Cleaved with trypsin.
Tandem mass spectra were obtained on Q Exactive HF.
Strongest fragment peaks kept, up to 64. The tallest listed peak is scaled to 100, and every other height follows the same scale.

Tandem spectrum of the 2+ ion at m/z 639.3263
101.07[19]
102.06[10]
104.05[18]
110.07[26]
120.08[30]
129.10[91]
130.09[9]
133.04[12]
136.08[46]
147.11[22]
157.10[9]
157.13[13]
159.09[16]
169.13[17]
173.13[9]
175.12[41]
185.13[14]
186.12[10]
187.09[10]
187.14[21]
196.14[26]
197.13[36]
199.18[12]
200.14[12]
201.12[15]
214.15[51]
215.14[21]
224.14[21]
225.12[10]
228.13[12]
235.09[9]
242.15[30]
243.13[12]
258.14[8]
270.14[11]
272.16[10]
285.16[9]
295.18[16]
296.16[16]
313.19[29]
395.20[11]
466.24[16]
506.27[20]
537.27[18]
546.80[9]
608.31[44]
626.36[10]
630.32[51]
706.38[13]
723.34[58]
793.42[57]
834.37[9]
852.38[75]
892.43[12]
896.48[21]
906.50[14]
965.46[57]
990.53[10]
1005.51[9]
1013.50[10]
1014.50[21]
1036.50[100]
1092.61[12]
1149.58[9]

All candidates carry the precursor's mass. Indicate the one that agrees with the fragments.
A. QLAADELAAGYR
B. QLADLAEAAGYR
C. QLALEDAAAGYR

Answer: C

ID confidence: 0.99
Fragment matches:
101.07  a1
102.06  immonium E
136.08  immonium Y
157.13  internal-LA-CO
175.12  y1
185.13  internal-LA
214.15  a2
215.14  internal-LE-CO
224.14  b2-H2O
225.12  b2-NH3
242.15  b2
243.13  internal-LE
295.18  b3-H2O
296.16  b3-NH3
313.19  b3
395.20  y3
466.24  y4
537.27  y5
608.31  y6
630.32  precursor-H2O++
723.34  y7
834.37  y8-H2O
852.38  y8
965.46  y9
1036.50  y10
1149.58  y11